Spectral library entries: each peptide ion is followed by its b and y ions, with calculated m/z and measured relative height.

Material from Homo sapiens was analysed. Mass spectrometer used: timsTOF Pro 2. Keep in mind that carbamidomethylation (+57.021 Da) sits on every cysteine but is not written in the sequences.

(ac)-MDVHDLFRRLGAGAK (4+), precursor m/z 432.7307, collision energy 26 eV
289.09:746 b2
388.15:598 b3
403.23:533 y5
516.31:556 y6
544.84:1000 y10 2+
602.35:775 y11 2+
670.88:894 y12 2+
720.42:479 y13 2+

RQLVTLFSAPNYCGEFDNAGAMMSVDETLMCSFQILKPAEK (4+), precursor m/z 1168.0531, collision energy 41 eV
356.23:722 b6 2+
444.25:1000 y4
497.32:496 b4
598.37:639 b5
614.35:684 b11 2+
695.88:759 b12 2+
711.45:534 b6
775.89:714 b13 2+
804.40:534 b14 2+
858.52:428 b7
868.92:857 b15 2+
945.55:436 b8
999.97:564 b17 2+
1005.01:805 y17 2+
1016.59:368 b9
1048.52:797 y18 2+
1056.99:346 b18 2+
1092.51:631 b19 2+
1156.54:571 b21 2+
1179.56:542 y20 2+
1222.06:759 b22 2+
1243.59:542 y22 2+
1279.11:323 y23 2+
1287.58:684 b23 2+
1336.13:684 y24 2+
1390.75:83 b12
1393.65:639 y25 2+
1467.18:910 y26 2+

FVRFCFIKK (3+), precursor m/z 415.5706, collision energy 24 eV
275.21:609 y2
355.68:66 b5 2+
388.29:914 y3
499.78:1000 y7 2+
535.36:159 y4
549.32:954 y8 2+
550.31:643 b4
695.39:563 y5
710.34:795 b5
842.46:523 y6
857.41:682 b6
970.50:457 b7

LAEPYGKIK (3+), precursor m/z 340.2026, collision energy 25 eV
260.20:91 y2
353.22:730 y6 2+
388.29:461 y3
445.31:417 y4
608.38:852 y5
705.43:1000 y6
834.47:313 y7

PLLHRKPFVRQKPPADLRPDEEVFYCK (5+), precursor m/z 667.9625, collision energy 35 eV
307.14:1000 y2
461.29:622 b4
470.21:779 y3
593.76:714 y9 2+
617.39:529 b5
671.81:86 y10 2+
716.34:129 y5
728.35:686 y11 2+
750.97:650 b12 2+
799.49:714 b13 2+
821.38:436 y13 2+
845.39:479 y6
869.91:757 y14 2+
918.44:507 y15 2+
1124.56:450 y18 2+

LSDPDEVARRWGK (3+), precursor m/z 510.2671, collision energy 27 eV
316.15:358 b3
501.29:358 y8 2+
558.80:322 y9 2+
607.33:1000 y10 2+
664.84:486 y11 2+
691.84:231 b12 2+
708.35:613 y12 2+

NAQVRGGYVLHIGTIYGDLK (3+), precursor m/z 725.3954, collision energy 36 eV
260.20:607 y2
432.25:403 y4
529.79:740 b10 2+
558.81:403 y10 2+
595.31:648 y5
598.32:775 b11 2+
615.35:582 y11 2+
654.86:1000 b12 2+
664.88:694 y12 2+
683.37:490 b13 2+
708.39:653 y6
733.90:515 b14 2+
803.44:199 y15 2+
866.46:867 y8
900.48:587 b17 2+
945.49:393 b9
957.99:679 b18 2+
979.55:510 y9
1030.57:230 y19 2+
1058.57:990 b10
1116.60:617 y10
1229.69:347 y11

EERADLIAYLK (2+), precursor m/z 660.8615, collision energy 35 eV
260.20:758 y2
423.26:127 y3
494.30:415 y4
601.26:462 b5
607.38:377 y5
714.34:1000 b6
720.47:280 y6
827.43:576 b7
898.46:483 b8
1061.53:513 b9
1174.61:941 b10
1191.67:458 y10

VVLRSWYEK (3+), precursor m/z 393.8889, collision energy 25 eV
439.22:613 y3
491.26:699 y7 2+
540.80:1000 y8 2+
712.33:896 y5
741.44:209 b6
868.43:374 y6

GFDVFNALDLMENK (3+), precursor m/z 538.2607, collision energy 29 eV
261.16:466 y2
320.12:655 b3
419.19:574 b4
521.24:892 y4
634.32:1000 y5
680.30:480 b6
749.35:500 y6
751.34:683 b7
862.43:729 y7
933.47:784 y8
1047.51:230 y9

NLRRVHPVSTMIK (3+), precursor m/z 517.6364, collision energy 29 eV
260.20:87 y2
270.67:102 b4 2+
384.24:54 b3
388.22:65 y7 2+
388.74:98 b6 2+
391.24:38 y3
486.80:108 b8 2+
492.29:52 y4
506.29:173 y9 2+
530.31:177 b9 2+
540.34:62 b4
579.32:85 y5
580.84:596 b10 2+
584.34:75 y10 2+
639.40:37 b5
646.36:1000 b11 2+
678.39:56 y6
702.90:430 b12 2+
775.44:37 y7
776.46:97 b6
912.50:60 y8
972.59:53 b8
1011.57:23 y9
1291.71:49 b11

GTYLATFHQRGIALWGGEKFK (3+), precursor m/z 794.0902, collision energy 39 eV
322.14:1000 b3
422.28:530 y3
435.22:702 b4
482.77:798 y8 2+
506.26:298 b5
607.31:619 b6
616.81:488 b11 2+
708.87:155 b13 2+
745.42:827 y13 2+
765.41:512 b14 2+
813.95:458 y14 2+
851.44:369 y7
858.45:554 b15 2+
887.48:530 y15 2+
891.44:256 b8
938.00:303 y16 2+
964.53:601 y8
973.52:929 y17 2+
980.00:262 b18 2+
1019.49:720 b9
1030.07:583 y18 2+
1035.56:268 y9
1111.60:685 y19 2+
1117.58:565 b20 2+